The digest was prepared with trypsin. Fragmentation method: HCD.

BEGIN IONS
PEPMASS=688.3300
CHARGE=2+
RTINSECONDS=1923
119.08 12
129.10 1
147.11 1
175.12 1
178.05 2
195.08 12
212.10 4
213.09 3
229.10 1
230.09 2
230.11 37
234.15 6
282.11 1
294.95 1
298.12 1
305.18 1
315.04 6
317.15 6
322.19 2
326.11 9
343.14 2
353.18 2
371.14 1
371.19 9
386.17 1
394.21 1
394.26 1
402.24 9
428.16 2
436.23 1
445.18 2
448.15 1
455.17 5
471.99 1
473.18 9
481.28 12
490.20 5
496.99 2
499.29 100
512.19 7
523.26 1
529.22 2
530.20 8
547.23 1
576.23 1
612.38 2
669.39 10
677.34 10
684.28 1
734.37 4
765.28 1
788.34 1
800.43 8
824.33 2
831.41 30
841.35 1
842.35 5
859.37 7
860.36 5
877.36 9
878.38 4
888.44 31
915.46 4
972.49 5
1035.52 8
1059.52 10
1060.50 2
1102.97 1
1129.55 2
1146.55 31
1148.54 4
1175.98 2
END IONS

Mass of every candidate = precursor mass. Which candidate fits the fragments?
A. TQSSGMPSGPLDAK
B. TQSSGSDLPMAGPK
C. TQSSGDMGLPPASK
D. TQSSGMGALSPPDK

C, peptide TQSSGDMGLPPASK.

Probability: 99%
Labelled peaks: y1-H2O = 129.10; y1 = 147.11; b2-H2O = 212.10; b2-NH3 = 213.09; b2 = 230.11; y2 = 234.15; y3 = 305.18; b3 = 317.15; int(PPAS) = 353.18; b4-H2O = 386.17; y4 = 402.24; y5-H2O = 481.28; y5 = 499.29; b6 = 576.23; y6 = 612.38; y7 = 669.39; y8 = 800.43; b9-H2O = 859.37; b9-NH3 = 860.36; b9 = 877.36; y9 = 915.46; y10 = 972.49; y11 = 1059.52; y12 = 1146.55